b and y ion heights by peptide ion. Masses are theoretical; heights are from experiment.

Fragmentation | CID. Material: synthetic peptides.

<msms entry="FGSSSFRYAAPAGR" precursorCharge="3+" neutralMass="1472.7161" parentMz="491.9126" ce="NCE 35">
<peakList>
<ion mz="200.619" intensity="28" ann="y4^2+"/>
<ion mz="205.097" intensity="19" ann="b2"/>
<ion mz="232.140" intensity="3" ann="y2"/>
<ion mz="236.137" intensity="6" ann="y5^2+"/>
<ion mz="292.129" intensity="9" ann="b3"/>
<ion mz="303.178" intensity="7" ann="y3"/>
<ion mz="379.161" intensity="7" ann="b4"/>
<ion mz="385.185" intensity="6" ann="b7^2+"/>
<ion mz="400.230" intensity="100" ann="y4"/>
<ion mz="431.238" intensity="9" ann="y8^2+"/>
<ion mz="466.193" intensity="10" ann="b5"/>
<ion mz="471.267" intensity="45" ann="y5"/>
<ion mz="502.235" intensity="12" ann="b9^2+"/>
<ion mz="504.772" intensity="19" ann="y9^2+"/>
<ion mz="537.754" intensity="57" ann="b10^2+"/>
<ion mz="542.305" intensity="7" ann="y6"/>
<ion mz="548.288" intensity="42" ann="y10^2+"/>
<ion mz="586.280" intensity="7" ann="b11^2+"/>
<ion mz="591.804" intensity="61" ann="y11^2+"/>
<ion mz="613.262" intensity="7" ann="b6"/>
<ion mz="621.799" intensity="4" ann="b12^2+"/>
<ion mz="635.320" intensity="93" ann="y12^2+"/>
<ion mz="650.309" intensity="3" ann="b13^2+"/>
<ion mz="663.831" intensity="62" ann="y13^2+"/>
<ion mz="705.368" intensity="4" ann="y7"/>
<ion mz="769.363" intensity="3" ann="b7"/>
<ion mz="1003.463" intensity="1" ann="b9"/>
<ion mz="1074.500" intensity="4" ann="b10"/>
</peakList>
</msms>

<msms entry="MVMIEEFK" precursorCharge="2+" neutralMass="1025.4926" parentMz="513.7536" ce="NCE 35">
<peakList>
<ion mz="231.116" intensity="23" ann="b2"/>
<ion mz="294.181" intensity="4" ann="y2"/>
<ion mz="362.157" intensity="7" ann="b3"/>
<ion mz="398.699" intensity="4" ann="y6^2+"/>
<ion mz="423.224" intensity="2" ann="y3"/>
<ion mz="448.233" intensity="2" ann="y7^2+"/>
<ion mz="475.241" intensity="4" ann="b4"/>
<ion mz="552.266" intensity="9" ann="y4"/>
<ion mz="604.283" intensity="1" ann="b5"/>
<ion mz="665.350" intensity="17" ann="y5"/>
<ion mz="733.326" intensity="2" ann="b6"/>
<ion mz="796.391" intensity="100" ann="y6"/>
<ion mz="880.394" intensity="2" ann="b7"/>
<ion mz="895.459" intensity="9" ann="y7"/>
</peakList>
</msms>

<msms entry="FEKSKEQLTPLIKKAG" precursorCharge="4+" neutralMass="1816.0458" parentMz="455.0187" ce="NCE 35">
<peakList>
<ion mz="250.466" intensity="3" ann="b6^3+"/>
<ion mz="258.679" intensity="4" ann="y5^2+"/>
<ion mz="275.171" intensity="7" ann="y3"/>
<ion mz="276.516" intensity="1" ann="y8^3+"/>
<ion mz="277.118" intensity="14" ann="b2"/>
<ion mz="310.674" intensity="2" ann="b5^2+"/>
<ion mz="363.747" intensity="26" ann="y7^2+"/>
<ion mz="364.529" intensity="18" ann="b9^3+"/>
<ion mz="375.195" intensity="4" ann="b6^2+"/>
<ion mz="396.880" intensity="4" ann="b10^3+"/>
<ion mz="399.912" intensity="6" ann="y11^3+"/>
<ion mz="403.266" intensity="22" ann="y4"/>
<ion mz="405.213" intensity="3" ann="b3"/>
<ion mz="414.271" intensity="7" ann="y8^2+"/>
<ion mz="434.575" intensity="1" ann="b11^3+"/>
<ion mz="439.224" intensity="2" ann="b7^2+"/>
<ion mz="442.610" intensity="4" ann="y12^3+"/>
<ion mz="470.813" intensity="5" ann="y9^2+"/>
<ion mz="472.270" intensity="16" ann="b12^3+"/>
<ion mz="492.245" intensity="2" ann="b4"/>
<ion mz="495.766" intensity="3" ann="b8^2+"/>
<ion mz="514.968" intensity="100" ann="b13^3+"/>
<ion mz="516.350" intensity="22" ann="y5"/>
<ion mz="534.842" intensity="4" ann="y10^2+"/>
<ion mz="546.290" intensity="29" ann="b9^2+"/>
<ion mz="557.333" intensity="15" ann="y15^3+"/>
<ion mz="557.666" intensity="8" ann="b14^3+"/>
<ion mz="581.345" intensity="7" ann="b15^3+"/>
<ion mz="594.817" intensity="8" ann="b10^2+"/>
<ion mz="599.364" intensity="4" ann="y11^2+"/>
<ion mz="620.340" intensity="4" ann="b5"/>
<ion mz="629.434" intensity="5" ann="y6"/>
<ion mz="651.359" intensity="21" ann="b11^2+"/>
<ion mz="663.411" intensity="1" ann="y12^2+"/>
<ion mz="706.927" intensity="8" ann="y13^2+"/>
<ion mz="707.901" intensity="3" ann="b12^2+"/>
<ion mz="726.487" intensity="20" ann="y7"/>
<ion mz="827.535" intensity="2" ann="y8"/>
</peakList>
</msms>

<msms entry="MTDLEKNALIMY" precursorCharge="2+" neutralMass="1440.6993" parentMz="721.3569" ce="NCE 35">
<peakList>
<ion mz="313.122" intensity="51" ann="y2"/>
<ion mz="348.122" intensity="2" ann="b3"/>
<ion mz="426.206" intensity="9" ann="y3"/>
<ion mz="461.206" intensity="3" ann="b4"/>
<ion mz="508.758" intensity="13" ann="b9^2+"/>
<ion mz="539.290" intensity="7" ann="y4"/>
<ion mz="565.300" intensity="61" ann="b10^2+"/>
<ion mz="590.249" intensity="12" ann="b5"/>
<ion mz="630.820" intensity="52" ann="b11^2+"/>
<ion mz="655.837" intensity="2" ann="y11^2+"/>
<ion mz="832.387" intensity="2" ann="b7"/>
<ion mz="852.465" intensity="6" ann="y7"/>
<ion mz="903.424" intensity="8" ann="b8"/>
<ion mz="981.507" intensity="5" ann="y8"/>
<ion mz="1016.508" intensity="37" ann="b9"/>
<ion mz="1094.591" intensity="1" ann="y9"/>
<ion mz="1129.592" intensity="100" ann="b10"/>
<ion mz="1209.618" intensity="2" ann="y10"/>
<ion mz="1260.633" intensity="4" ann="b11"/>
</peakList>
</msms>

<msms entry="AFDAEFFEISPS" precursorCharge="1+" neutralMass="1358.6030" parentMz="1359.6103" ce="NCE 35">
<peakList>
<ion mz="534.219" intensity="1" ann="b5"/>
<ion mz="679.330" intensity="2" ann="y6"/>
<ion mz="681.288" intensity="5" ann="b6"/>
<ion mz="826.398" intensity="2" ann="y7"/>
<ion mz="828.356" intensity="7" ann="b7"/>
<ion mz="955.441" intensity="4" ann="y8"/>
<ion mz="957.399" intensity="29" ann="b8"/>
<ion mz="1026.478" intensity="17" ann="y9"/>
<ion mz="1070.483" intensity="81" ann="b9"/>
<ion mz="1141.505" intensity="1" ann="y10"/>
<ion mz="1157.515" intensity="100" ann="b10"/>
<ion mz="1254.568" intensity="5" ann="b11"/>
</peakList>
</msms>

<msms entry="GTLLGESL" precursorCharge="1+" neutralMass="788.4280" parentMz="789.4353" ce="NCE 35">
<peakList>
<ion mz="272.160" intensity="4" ann="b3"/>
<ion mz="348.177" intensity="18" ann="y3"/>
<ion mz="385.245" intensity="19" ann="b4"/>
<ion mz="405.198" intensity="4" ann="y4"/>
<ion mz="442.266" intensity="15" ann="b5"/>
<ion mz="518.282" intensity="42" ann="y5"/>
<ion mz="571.309" intensity="92" ann="b6"/>
<ion mz="631.366" intensity="32" ann="y6"/>
<ion mz="658.341" intensity="100" ann="b7"/>
<ion mz="732.414" intensity="4" ann="y7"/>
</peakList>
</msms>

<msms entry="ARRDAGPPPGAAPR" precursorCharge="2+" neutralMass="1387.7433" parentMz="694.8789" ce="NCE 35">
<peakList>
<ion mz="272.172" intensity="4" ann="y2"/>
<ion mz="343.209" intensity="4" ann="y3"/>
<ion mz="384.247" intensity="15" ann="b3"/>
<ion mz="414.246" intensity="1" ann="y4"/>
<ion mz="499.274" intensity="13" ann="b4"/>
<ion mz="559.297" intensity="6" ann="b12^2+"/>
<ion mz="568.320" intensity="3" ann="y6"/>
<ion mz="570.311" intensity="3" ann="b5"/>
<ion mz="581.310" intensity="19" ann="y12^2+"/>
<ion mz="607.823" intensity="21" ann="b13^2+"/>
<ion mz="627.332" intensity="4" ann="b6"/>
<ion mz="659.360" intensity="3" ann="y13^2+"/>
<ion mz="665.373" intensity="100" ann="y7"/>
<ion mz="762.426" intensity="4" ann="y8"/>
<ion mz="819.447" intensity="4" ann="y9"/>
<ion mz="821.438" intensity="1" ann="b8"/>
<ion mz="890.484" intensity="54" ann="y10"/>
<ion mz="1005.511" intensity="27" ann="y11"/>
<ion mz="1117.586" intensity="1" ann="b12"/>
<ion mz="1161.612" intensity="1" ann="y12"/>
</peakList>
</msms>

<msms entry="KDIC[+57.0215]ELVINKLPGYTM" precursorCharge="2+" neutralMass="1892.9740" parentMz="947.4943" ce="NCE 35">
<peakList>
<ion mz="357.213" intensity="3" ann="b3"/>
<ion mz="414.169" intensity="2" ann="y3"/>
<ion mz="517.244" intensity="2" ann="b4"/>
<ion mz="518.778" intensity="2" ann="y9^2+"/>
<ion mz="568.244" intensity="100" ann="y5"/>
<ion mz="646.286" intensity="7" ann="b5"/>
<ion mz="663.876" intensity="3" ann="b11^2+"/>
<ion mz="681.328" intensity="17" ann="y6"/>
<ion mz="712.403" intensity="6" ann="b12^2+"/>
<ion mz="740.913" intensity="6" ann="b13^2+"/>
<ion mz="759.371" intensity="20" ann="b6"/>
<ion mz="769.391" intensity="2" ann="y13^2+"/>
<ion mz="809.423" intensity="13" ann="y7"/>
<ion mz="822.445" intensity="34" ann="b14^2+"/>
<ion mz="858.439" intensity="48" ann="b7"/>
<ion mz="872.969" intensity="31" ann="b15^2+"/>
<ion mz="883.447" intensity="6" ann="y15^2+"/>
<ion mz="923.466" intensity="27" ann="y8"/>
<ion mz="971.523" intensity="31" ann="b8"/>
<ion mz="1036.550" intensity="29" ann="y9"/>
<ion mz="1085.566" intensity="12" ann="b9"/>
<ion mz="1135.618" intensity="12" ann="y10"/>
<ion mz="1213.661" intensity="16" ann="b10"/>
<ion mz="1248.702" intensity="6" ann="y11"/>
<ion mz="1326.745" intensity="95" ann="b11"/>
<ion mz="1377.745" intensity="3" ann="y12"/>
<ion mz="1537.775" intensity="2" ann="y13"/>
<ion mz="1643.883" intensity="1" ann="b14"/>
<ion mz="1650.859" intensity="2" ann="y14"/>
<ion mz="1765.886" intensity="1" ann="y15"/>
</peakList>
</msms>

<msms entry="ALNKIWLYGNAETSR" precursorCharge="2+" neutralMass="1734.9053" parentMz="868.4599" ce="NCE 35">
<peakList>
<ion mz="299.171" intensity="1" ann="b3"/>
<ion mz="363.199" intensity="4" ann="y3"/>
<ion mz="427.266" intensity="9" ann="b4"/>
<ion mz="492.241" intensity="4" ann="y4"/>
<ion mz="540.350" intensity="35" ann="b5"/>
<ion mz="563.278" intensity="4" ann="y5"/>
<ion mz="655.330" intensity="3" ann="y11^2+"/>
<ion mz="677.321" intensity="8" ann="y6"/>
<ion mz="719.378" intensity="9" ann="y12^2+"/>
<ion mz="726.430" intensity="16" ann="b6"/>
<ion mz="734.343" intensity="38" ann="y7"/>
<ion mz="776.399" intensity="10" ann="y13^2+"/>
<ion mz="832.941" intensity="3" ann="y14^2+"/>
<ion mz="839.514" intensity="25" ann="b7"/>
<ion mz="897.406" intensity="46" ann="y8"/>
<ion mz="1002.577" intensity="19" ann="b8"/>
<ion mz="1010.490" intensity="35" ann="y9"/>
<ion mz="1059.599" intensity="5" ann="b9"/>
<ion mz="1173.641" intensity="3" ann="b10"/>
<ion mz="1196.569" intensity="100" ann="y10"/>
<ion mz="1244.679" intensity="3" ann="b11"/>
<ion mz="1309.654" intensity="29" ann="y11"/>
<ion mz="1373.721" intensity="4" ann="b12"/>
</peakList>
</msms>

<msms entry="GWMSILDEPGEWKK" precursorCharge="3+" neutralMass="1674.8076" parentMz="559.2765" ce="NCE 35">
<peakList>
<ion mz="244.108" intensity="20" ann="b2"/>
<ion mz="372.706" intensity="2" ann="y6^2+"/>
<ion mz="375.149" intensity="4" ann="b3"/>
<ion mz="437.227" intensity="1" ann="y7^2+"/>
<ion mz="462.181" intensity="2" ann="b4"/>
<ion mz="494.740" intensity="3" ann="y8^2+"/>
<ion mz="551.282" intensity="11" ann="y9^2+"/>
<ion mz="607.824" intensity="5" ann="y10^2+"/>
<ion mz="651.340" intensity="42" ann="y11^2+"/>
<ion mz="716.861" intensity="100" ann="y12^2+"/>
</peakList>
</msms>

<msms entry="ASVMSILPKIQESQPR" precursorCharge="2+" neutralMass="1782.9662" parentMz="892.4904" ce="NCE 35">
<peakList>
<ion mz="487.262" intensity="6" ann="y4"/>
<ion mz="541.801" intensity="5" ann="y9^2+"/>
<ion mz="589.301" intensity="2" ann="b6"/>
<ion mz="598.343" intensity="2" ann="y10^2+"/>
<ion mz="616.305" intensity="2" ann="y5"/>
<ion mz="654.885" intensity="1" ann="y11^2+"/>
<ion mz="698.401" intensity="4" ann="y12^2+"/>
<ion mz="702.385" intensity="1" ann="b7"/>
<ion mz="744.363" intensity="8" ann="y6"/>
<ion mz="763.922" intensity="8" ann="y13^2+"/>
<ion mz="813.456" intensity="4" ann="y14^2+"/>
<ion mz="857.448" intensity="7" ann="y7"/>
<ion mz="985.543" intensity="3" ann="y8"/>
<ion mz="1040.617" intensity="3" ann="b10"/>
<ion mz="1082.595" intensity="100" ann="y9"/>
<ion mz="1195.679" intensity="28" ann="y10"/>
<ion mz="1297.718" intensity="2" ann="b12"/>
<ion mz="1308.763" intensity="4" ann="y11"/>
<ion mz="1395.795" intensity="4" ann="y12"/>
<ion mz="1512.809" intensity="2" ann="b14"/>
</peakList>
</msms>